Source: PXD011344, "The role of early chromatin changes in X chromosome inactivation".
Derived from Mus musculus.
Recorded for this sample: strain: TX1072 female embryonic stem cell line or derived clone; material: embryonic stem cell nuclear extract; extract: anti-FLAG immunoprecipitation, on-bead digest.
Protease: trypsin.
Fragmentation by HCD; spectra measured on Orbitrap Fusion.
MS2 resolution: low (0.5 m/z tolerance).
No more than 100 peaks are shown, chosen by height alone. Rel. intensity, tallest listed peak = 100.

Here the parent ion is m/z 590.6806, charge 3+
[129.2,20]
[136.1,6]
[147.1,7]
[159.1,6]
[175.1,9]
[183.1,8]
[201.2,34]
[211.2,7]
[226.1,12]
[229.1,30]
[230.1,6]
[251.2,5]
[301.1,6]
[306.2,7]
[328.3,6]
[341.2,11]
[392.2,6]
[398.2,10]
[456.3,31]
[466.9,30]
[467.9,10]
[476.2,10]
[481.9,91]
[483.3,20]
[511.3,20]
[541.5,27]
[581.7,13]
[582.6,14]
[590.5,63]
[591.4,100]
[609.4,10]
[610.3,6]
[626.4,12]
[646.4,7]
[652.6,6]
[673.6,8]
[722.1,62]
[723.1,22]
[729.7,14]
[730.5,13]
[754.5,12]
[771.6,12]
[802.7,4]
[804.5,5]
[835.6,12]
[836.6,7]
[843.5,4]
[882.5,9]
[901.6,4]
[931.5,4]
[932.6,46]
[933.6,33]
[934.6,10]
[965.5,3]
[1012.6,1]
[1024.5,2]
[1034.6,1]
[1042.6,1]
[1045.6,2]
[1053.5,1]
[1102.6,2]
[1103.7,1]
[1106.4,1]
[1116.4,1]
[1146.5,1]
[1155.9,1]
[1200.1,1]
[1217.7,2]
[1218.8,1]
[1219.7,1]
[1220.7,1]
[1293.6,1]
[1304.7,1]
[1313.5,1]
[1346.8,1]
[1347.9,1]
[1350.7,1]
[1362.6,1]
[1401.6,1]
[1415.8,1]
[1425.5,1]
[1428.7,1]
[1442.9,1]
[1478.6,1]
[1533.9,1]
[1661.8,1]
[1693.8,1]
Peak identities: 147.1 y1 +K | 835.6 y7 | 932.6 y8 +P | 466.9 y8²⁺ | 1045.6 y9 +I | 1102.6 y10 +G | 1217.7 y11 +D | 609.4 y11²⁺ | 673.6 y12²⁺ +Q | 1442.9 y13 +P | 722.1 y13²⁺ | 481.9 y13³⁺ | 771.6 y14²⁺ +V | 229.1 b2 +EV | 328.3 b3 +V | 129.2 y1-H2O | 211.2 b2-H2O | 201.2 a2 | 836.6 y7 isotope | 933.6 y8 isotope | 1103.7 y10 isotope | 1218.8 y11 isotope
Possible peptides:
  EVVPQDGIPPPKRPLK - 0.99
Chemical formula: C81H136N22O22
Theoretical neutral mass: 1769.0200 Da
Cleavages seen: 9 of 15
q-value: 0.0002
Source protein: Protein virilizer homolog (Virma, A2AIV2)
Protein positions: 1663-1678
Taxon: Mus musculus
Observed mass: 1769.020 Da